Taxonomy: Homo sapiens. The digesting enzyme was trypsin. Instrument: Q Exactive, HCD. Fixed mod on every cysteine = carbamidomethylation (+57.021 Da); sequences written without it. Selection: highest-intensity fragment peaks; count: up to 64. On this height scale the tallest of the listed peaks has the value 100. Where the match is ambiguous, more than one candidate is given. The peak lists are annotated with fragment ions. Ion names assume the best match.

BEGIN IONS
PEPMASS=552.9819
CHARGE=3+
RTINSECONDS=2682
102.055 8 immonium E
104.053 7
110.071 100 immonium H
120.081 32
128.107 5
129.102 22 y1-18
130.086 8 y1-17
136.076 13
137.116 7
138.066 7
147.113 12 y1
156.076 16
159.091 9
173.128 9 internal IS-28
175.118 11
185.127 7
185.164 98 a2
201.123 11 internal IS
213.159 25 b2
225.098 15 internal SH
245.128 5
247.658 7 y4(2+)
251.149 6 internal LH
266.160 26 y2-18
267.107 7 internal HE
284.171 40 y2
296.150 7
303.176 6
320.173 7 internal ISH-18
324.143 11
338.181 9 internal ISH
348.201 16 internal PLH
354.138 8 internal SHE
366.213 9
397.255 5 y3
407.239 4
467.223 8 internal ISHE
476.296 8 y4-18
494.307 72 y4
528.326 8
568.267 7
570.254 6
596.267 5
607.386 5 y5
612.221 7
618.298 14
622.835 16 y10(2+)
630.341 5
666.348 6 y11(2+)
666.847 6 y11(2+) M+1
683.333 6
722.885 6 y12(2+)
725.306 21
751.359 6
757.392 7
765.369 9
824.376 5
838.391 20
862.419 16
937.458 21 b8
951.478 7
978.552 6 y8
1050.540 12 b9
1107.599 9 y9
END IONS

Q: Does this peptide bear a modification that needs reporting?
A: None to report.

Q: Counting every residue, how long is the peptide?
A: Number of residues: 14.

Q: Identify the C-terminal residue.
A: It is lysine (K).

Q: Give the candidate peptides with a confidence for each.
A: LVISHEEELIPLHK (0.99)

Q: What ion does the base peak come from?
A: Assignment for m/z 110.071: immonium H, i.e. the immonium ion of histidine.

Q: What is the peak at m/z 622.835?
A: At m/z 622.835 the ion is y10(2+), which denotes the last 10 residues (HEEELIPLHK), charge 2+.

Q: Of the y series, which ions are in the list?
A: y1, y2, y3, y4, y5, y8, y9, y10, y11 and y12.

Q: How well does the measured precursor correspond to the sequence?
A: theoretical_mz=552.9822; error=-0.5 ppm.